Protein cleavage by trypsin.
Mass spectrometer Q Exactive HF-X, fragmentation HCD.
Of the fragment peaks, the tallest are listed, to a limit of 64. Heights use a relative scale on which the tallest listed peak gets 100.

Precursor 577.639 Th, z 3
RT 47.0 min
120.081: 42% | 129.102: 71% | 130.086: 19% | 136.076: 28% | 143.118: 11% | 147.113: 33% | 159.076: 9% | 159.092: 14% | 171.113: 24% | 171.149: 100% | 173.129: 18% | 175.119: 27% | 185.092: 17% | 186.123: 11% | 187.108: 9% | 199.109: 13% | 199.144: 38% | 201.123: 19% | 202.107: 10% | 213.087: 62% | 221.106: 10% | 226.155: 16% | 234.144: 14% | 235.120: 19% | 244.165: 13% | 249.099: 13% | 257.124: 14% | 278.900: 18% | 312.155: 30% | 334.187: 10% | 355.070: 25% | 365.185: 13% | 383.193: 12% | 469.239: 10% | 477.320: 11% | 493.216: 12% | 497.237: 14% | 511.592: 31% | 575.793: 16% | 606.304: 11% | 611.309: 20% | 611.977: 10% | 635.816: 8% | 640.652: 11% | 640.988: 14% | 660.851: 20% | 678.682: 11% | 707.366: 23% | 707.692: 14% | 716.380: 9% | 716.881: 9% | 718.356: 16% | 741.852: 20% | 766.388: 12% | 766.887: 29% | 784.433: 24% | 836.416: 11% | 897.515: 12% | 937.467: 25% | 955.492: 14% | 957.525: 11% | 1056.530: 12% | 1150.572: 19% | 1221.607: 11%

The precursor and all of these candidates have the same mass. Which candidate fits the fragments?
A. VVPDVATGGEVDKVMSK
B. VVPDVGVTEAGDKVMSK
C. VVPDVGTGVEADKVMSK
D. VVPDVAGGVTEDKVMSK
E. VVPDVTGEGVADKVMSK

Best fit: D

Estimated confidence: confident, 99%
Identified fragments:
- a2, 171.15
- y1-H2O, 129.10
- b2, 199.14
- y1, 147.11
- y15^3, 511.59
- internal VPD, 312.16
- y15^2, 766.89
- y8, 937.47
- y6, 707.37
- y13^2, 660.85
- y12^2, 611.31
- y1-NH3, 130.09
- y11, 1150.57
- y11^2, 575.79
- y14^2, 718.36
- y2, 234.14
- internal PDVAGG, 497.24
- y3, 365.19
- internal PDVA, 383.19
- y12, 1221.61
- y7, 836.42
- y8^2, 469.24